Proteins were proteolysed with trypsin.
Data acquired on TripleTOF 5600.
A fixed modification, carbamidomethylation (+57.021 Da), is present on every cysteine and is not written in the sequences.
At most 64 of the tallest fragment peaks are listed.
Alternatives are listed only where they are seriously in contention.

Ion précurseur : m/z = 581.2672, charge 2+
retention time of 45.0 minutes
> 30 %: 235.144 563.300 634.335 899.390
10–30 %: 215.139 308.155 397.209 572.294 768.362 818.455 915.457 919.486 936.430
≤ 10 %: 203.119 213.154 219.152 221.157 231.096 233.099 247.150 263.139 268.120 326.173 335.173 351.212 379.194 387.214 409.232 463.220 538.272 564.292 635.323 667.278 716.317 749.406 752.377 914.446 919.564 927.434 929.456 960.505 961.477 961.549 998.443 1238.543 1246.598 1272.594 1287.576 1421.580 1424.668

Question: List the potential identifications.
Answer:
1) YVMTEEFSR	98%

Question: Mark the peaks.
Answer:
mz,ion
235.144,a2
263.139,b2
538.272,y4
768.362,y6
899.390,y7
998.443,y8

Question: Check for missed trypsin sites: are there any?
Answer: None.